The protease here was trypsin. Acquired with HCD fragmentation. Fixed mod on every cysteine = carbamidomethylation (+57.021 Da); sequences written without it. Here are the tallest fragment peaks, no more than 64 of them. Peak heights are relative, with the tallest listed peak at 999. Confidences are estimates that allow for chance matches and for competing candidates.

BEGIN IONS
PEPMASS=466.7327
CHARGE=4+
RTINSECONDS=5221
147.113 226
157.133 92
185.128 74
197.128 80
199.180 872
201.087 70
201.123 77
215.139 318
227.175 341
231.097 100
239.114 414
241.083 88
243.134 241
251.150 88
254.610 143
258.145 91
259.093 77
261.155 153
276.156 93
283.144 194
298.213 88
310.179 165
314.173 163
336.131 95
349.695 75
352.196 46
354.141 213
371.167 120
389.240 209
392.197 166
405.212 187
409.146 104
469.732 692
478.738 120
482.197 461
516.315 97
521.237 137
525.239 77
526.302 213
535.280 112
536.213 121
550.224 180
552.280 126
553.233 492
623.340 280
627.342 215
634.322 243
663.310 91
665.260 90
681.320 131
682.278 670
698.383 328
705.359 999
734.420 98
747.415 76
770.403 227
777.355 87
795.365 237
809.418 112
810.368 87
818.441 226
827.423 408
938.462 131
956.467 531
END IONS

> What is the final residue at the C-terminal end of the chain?
Lysine (K)

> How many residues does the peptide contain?
The peptide is 16 residues long.

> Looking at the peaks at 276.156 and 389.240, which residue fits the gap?
Gap: 113.084 | Match: leucine or isoleucine (L/I) | Residue mass: 113.084

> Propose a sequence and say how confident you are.
THDQAELIEEATHLEK [0.99]

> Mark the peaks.
147.11 y1
199.18 internal LI-28
201.09 internal AE
215.14 internal EL-28
227.18 internal LI
231.10 internal EE-28
239.11 b2
241.08 internal EE-18
243.13 internal EL
251.15 internal HL
258.15 y2-18
259.09 internal EE
276.16 y2
314.17 y5^2+
336.13 b3-18
349.70 y6^2+
352.20 internal THL
354.14 b3
389.24 y3
405.21 y7-18^2+
469.73 y8-18^2+
478.74 y8^2+
482.20 b4
525.24 a5
526.30 y4
535.28 y9^2+
536.21 b5-17
553.23 b5
627.34 y5
665.26 b6-17
682.28 b6
698.38 y6
777.36 b7-18
795.37 b7
809.42 y7-18
827.42 y7
938.46 y8-18
956.47 y8

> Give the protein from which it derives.
Magnesium transporter MgtE (B9G79_06530, A0A1Z3N725, Bdellovibrio bacteriovorus), residues 54 to 69.